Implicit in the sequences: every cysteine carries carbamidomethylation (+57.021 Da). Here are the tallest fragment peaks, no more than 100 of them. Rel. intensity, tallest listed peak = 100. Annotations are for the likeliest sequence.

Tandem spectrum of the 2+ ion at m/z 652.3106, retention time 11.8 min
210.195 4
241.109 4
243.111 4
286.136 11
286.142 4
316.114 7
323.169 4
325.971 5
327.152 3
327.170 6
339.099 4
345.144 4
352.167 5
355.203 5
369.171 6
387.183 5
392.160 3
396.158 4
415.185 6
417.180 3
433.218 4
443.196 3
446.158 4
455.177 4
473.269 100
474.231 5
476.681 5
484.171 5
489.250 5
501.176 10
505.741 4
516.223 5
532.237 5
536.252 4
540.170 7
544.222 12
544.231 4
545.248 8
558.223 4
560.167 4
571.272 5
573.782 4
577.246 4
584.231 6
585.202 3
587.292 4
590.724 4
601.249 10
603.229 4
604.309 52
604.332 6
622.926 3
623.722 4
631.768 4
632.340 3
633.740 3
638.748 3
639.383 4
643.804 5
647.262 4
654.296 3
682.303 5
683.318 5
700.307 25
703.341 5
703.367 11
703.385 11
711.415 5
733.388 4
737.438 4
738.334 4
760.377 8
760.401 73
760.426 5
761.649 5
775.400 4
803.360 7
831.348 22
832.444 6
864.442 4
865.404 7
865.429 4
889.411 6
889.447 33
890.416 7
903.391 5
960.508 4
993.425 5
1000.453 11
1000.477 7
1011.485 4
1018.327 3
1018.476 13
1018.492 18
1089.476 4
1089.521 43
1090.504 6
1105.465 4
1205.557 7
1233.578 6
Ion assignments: 286.142 (b3), 316.114 (int DAE), 415.185 (b4), 417.180 (int EGVM), 473.269 (y4), 536.252 (y10-H2O++), 544.222 (b5), 587.292 (y5-NH3), 601.249 (b6), 604.309 (y5), 643.804 (parent-NH3++), 682.303 (b7-H2O), 700.307 (b7), 703.385 (y6), 760.401 (y7), 803.360 (a8), 831.348 (b8), 889.447 (y8), 1000.477 (y9-H2O), 1018.492 (y9), 1089.521 (y10)
Best candidate: VDAEEGVMPQTK - high
Molecular formula: C54H90N14O21S; Calculated mass: 1302.6126 Da; Precursor error: -4.5 ppm; Cleavages seen: 7 of 11; From protein: Large ribosomal subunit assembly factor BipA (bipA, A0A258DC31); Protein's organism: Caulobacter vibrioides; Measured neutral mass: 1302.607 Da; Stretches of unproven order: V1-D2, P9-K12

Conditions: Organism of origin: Caulobacter vibrioides. Experimental condition: material: whole cells (total protein fraction). The digesting enzyme was trypsin. Recorded on timsTOF Pro.